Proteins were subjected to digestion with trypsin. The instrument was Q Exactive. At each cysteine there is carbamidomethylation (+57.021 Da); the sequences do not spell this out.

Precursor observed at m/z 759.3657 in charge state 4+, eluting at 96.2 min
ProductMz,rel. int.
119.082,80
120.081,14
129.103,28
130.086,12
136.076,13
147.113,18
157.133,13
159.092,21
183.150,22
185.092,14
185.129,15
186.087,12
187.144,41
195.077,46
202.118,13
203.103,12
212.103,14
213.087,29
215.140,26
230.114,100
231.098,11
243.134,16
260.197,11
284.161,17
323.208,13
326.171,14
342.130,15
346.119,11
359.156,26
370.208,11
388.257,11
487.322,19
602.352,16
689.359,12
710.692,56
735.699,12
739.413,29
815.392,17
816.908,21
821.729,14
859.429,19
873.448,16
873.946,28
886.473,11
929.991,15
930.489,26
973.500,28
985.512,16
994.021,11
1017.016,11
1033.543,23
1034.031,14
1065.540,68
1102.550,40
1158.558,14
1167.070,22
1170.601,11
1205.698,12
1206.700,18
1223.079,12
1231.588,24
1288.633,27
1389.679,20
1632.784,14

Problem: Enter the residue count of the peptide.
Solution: 25 residues.

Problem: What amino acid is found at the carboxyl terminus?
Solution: K (lysine).

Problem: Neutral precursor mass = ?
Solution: The value is 3033.434 Da, the product of (m/z − 1.00728) and 4.

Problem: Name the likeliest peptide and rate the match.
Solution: TQETLEEGCQLIDKTWESFHDVQLK [99%]

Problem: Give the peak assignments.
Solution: {"120.081": "imm. F", "129.103": "y1-H2O", "130.086": "y1-NH3", "147.113": "y1", "159.092": "imm. W", "187.144": "int(TL-CO)", "202.118": "a2", "203.103": "int(ET-CO)", "212.103": "b2-H2O", "213.087": "b2-NH3", "215.140": "int(TL)", "230.114": "b2", "231.098": "int(ET)", "243.134": "int(LE)", "260.197": "y2", "342.130": "b3-NH3", "346.119": "int(GCQ)", "359.156": "b3", "370.208": "y6^2+", "388.257": "y3", "487.322": "y4", "602.352": "y5", "739.413": "y6", "816.908": "y13^2+", "873.448": "y14^2+", "873.946": "y14^2+ M+1", "886.473": "y7", "929.991": "y15^2+", "930.489": "y15^2+ M+1", "973.500": "y8", "985.512": "y16-NH3^2+", "994.021": "y16^2+", "1102.550": "y9", "1158.558": "y19-NH3^2+", "1167.070": "y19^2+", "1223.079": "y20-NH3^2+", "1231.588": "y20^2+", "1288.633": "y10", "1389.679": "y11", "1632.784": "y13"}

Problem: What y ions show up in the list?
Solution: y1, y2, y3, y4, y5, y6, y7, y8, y9, y10, y11, y13, y14, y15, y16, y19 and y20.

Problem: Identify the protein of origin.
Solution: Succinate dehydrogenase [ubiquinone] flavoprotein subunit, mitochondrial (LOC101256641, A0A3Q7F7G5), residues 513 to 537.

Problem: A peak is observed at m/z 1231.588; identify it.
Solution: m/z 1231.588: y20^2+, the last 20 residues (EEGCQLIDKTWESFHDVQLK), charge 2+.